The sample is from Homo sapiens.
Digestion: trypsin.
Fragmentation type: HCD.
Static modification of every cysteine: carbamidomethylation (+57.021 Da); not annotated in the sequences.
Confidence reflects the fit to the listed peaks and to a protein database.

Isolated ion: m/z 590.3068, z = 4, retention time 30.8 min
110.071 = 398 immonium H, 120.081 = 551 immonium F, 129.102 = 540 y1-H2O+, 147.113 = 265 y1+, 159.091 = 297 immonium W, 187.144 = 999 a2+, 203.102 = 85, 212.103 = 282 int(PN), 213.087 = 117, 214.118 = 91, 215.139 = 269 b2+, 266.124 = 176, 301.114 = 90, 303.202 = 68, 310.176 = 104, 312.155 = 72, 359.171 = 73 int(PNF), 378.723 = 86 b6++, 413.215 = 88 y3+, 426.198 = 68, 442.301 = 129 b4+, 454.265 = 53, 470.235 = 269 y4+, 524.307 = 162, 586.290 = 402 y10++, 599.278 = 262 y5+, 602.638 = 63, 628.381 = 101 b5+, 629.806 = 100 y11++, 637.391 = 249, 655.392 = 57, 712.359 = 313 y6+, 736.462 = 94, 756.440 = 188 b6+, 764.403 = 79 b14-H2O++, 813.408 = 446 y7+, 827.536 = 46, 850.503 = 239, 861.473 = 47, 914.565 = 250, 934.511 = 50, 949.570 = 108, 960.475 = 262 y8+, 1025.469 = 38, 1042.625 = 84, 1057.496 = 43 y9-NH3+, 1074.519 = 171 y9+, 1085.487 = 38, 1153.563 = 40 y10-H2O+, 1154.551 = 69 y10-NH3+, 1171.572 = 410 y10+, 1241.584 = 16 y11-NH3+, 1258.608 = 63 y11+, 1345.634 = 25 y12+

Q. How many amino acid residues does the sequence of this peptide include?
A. The peptide has 21 residues.

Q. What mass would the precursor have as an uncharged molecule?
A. Evaluating 4 × (m/z − 1.00728) gives 2357.198 Da.

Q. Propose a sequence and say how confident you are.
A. TIKVWQLGSSSPNFTLEGHEK
Certainty: confident

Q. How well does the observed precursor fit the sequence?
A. Compared with the calculated m/z (590.3077), the error amounts to -1.5 ppm.

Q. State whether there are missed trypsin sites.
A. 1; cleavage was missed after K3.

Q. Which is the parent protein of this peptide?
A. Coatomer subunit beta' (COPB2, P35606), residues 166 to 186.